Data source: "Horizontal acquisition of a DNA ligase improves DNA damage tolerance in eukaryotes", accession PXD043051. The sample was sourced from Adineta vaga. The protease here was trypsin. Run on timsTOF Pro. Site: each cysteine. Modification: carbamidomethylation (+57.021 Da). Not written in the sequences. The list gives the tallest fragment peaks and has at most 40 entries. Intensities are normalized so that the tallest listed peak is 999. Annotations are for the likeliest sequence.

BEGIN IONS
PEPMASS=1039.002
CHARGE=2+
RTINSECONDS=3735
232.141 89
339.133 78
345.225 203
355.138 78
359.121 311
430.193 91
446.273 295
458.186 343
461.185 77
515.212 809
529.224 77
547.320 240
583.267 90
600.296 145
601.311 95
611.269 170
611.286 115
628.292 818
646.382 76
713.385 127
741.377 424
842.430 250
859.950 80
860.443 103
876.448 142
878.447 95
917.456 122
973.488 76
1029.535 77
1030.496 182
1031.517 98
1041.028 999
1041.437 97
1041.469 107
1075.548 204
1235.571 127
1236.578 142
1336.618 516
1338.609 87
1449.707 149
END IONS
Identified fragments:
- y2, 232.14
- y3, 345.23
- a4, 430.19
- y4, 446.27
- b4, 458.19
- internal TCQA, 461.19
- b5, 515.21
- y5, 547.32
- a6, 600.30
- b6-NH3, 611.27
- b6, 628.29
- y6, 646.38
- a7, 713.39
- b7, 741.38
- b8, 842.43
- y8, 876.45
- prec-NH3++, 1030.50
- y10, 1075.55
- y11, 1235.57
- y11 isotope, 1236.58
- y12, 1336.62
- y13, 1449.71
Proposed peptide: NDDIGIITCQADDVTTIGR
Reliability: confident, 99%
Molecular formula: C84H141N25O34S
Calculated monoisotopic mass: 2075.9793 Da
Bonds covered: 12 of 18
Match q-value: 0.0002
Precursor neutral mass: 2075.989 Da
Order not shown by the fragments: N1-I4, Q10-A11, G18-R19